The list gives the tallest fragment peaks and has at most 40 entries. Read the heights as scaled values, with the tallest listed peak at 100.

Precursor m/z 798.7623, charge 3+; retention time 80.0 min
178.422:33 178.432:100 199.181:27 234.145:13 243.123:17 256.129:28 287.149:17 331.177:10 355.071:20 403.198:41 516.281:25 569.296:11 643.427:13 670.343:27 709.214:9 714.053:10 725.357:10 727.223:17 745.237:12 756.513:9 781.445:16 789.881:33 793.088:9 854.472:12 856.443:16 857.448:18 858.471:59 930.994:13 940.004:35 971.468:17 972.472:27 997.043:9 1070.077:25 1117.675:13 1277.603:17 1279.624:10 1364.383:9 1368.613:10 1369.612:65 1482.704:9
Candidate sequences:
1. [+27.9949]-QVFLYPEKDEPTYILNIKR (toss-up, 40%)
2. something unlisted (toss-up, 60%)
Interpreted peaks: 858.471 = y14 2+, 403.198 = b3, 940.004 = y15 2+, 256.129 = b2, 516.281 = b4, 1070.077 = y17 2+, 1277.603 = b10, 1117.675 = y9, 643.427 = y5, 930.994 = y15-H2O 2+, 793.088 = parent-NH3 3+, 756.513 = y6

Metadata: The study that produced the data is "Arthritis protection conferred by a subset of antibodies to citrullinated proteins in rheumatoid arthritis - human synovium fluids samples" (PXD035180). The sample comes from Homo sapiens. Digestion: trypsin. Setup: Orbitrap Fusion Lumos, HCD.